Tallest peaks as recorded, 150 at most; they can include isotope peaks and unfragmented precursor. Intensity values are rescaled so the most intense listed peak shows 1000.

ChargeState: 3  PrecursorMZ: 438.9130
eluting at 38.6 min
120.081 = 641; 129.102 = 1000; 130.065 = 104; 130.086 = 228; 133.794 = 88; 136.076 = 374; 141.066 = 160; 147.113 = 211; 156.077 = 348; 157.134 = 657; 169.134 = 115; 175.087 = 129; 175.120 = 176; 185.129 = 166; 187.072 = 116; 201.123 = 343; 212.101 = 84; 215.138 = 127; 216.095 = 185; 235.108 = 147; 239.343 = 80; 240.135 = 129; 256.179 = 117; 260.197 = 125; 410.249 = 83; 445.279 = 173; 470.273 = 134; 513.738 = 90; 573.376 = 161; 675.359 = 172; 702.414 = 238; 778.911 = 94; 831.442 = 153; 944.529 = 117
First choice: ALADLEEKGQIK
How sure: secure
Error: -1.5 ppm | Observed mass: 1313.717 Da
Fragment assignments:
- 129.102: y1-H2O
- 130.086: y1-NH3
- 147.113: y1
- 157.134: a2
- 185.129: b2
- 260.197: y2
- 445.279: y4
- 573.376: y5
- 702.414: y6
- 831.442: y7
- 944.529: y8

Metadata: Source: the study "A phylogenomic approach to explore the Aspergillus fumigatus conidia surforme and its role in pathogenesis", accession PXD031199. Recorded for this sample: material: conidial surface peptides (trypsin shaving); medium: potato dextrose agar. The digestion used trypsin. Run on Q Exactive HF.